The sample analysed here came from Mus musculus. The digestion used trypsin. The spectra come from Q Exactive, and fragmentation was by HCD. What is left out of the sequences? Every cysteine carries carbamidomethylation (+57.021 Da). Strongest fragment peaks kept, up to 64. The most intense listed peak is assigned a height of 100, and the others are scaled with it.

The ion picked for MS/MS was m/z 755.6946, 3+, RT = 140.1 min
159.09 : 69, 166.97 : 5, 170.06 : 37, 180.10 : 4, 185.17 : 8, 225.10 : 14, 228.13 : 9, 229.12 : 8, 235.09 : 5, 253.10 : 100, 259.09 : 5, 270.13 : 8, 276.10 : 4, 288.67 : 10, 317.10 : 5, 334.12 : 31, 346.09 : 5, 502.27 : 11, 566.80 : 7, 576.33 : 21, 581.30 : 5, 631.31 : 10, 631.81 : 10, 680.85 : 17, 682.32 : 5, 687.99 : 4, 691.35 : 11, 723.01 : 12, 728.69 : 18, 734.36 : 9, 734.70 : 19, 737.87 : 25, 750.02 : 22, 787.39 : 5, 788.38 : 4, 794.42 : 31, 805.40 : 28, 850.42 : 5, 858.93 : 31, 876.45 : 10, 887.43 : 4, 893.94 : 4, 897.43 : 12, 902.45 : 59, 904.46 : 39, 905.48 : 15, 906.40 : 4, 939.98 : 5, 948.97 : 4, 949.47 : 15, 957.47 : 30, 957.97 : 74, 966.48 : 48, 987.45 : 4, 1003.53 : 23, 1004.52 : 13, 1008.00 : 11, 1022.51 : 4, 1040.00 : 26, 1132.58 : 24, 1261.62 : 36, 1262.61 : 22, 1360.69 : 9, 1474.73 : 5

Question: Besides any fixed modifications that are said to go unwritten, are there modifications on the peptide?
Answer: Yes, the peptide bears oxidation on M2.

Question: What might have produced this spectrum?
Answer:
1. WM(+15.99)QSELNVEEVVNDRSWK [firm, 99%]

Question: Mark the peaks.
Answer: Imm-W 159.09 | int. LN 228.13 | int. VE 229.12 | int. EE 259.09 | b2-CH4SO 270.13 | int. M(+15.99)Q 276.10 | y4++ 288.67 | b2 334.12 | y8++ 502.27 | y9++ 566.80 | y4 576.33 | y10++ 631.31 | y10++ isotope 631.81 | y11++ 680.85 | y5 691.35 | precursor-CH4SO+++ 734.36 | precursor-CH4SO+++ isotope 734.70 | y12++ 737.87 | precursor-NH3+++ 750.02 | y6-H2O 787.39 | y6-NH3 788.38 | y13++ 794.42 | y6 805.40 | y14-NH3++ 850.42 | y14++ 858.93 | y7-NH3 887.43 | y15-NH3++ 893.94 | y15++ 902.45 | y7 904.46 | y16-H2O++ 957.47 | y16-NH3++ 957.97 | y16++ 966.48 | y8 1003.53 | y17-CH4SO++ 1008.00 | y17++ 1040.00 | y9 1132.58 | y10 1261.62 | y11 1360.69 | y12 1474.73

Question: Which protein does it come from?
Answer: Protein MIX23 (Mix23, Q8R3Q6), residues 111 to 128.

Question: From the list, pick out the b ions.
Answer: b2.

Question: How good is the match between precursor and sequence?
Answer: We calculate m/z 755.6917, so the error is +3.9 ppm.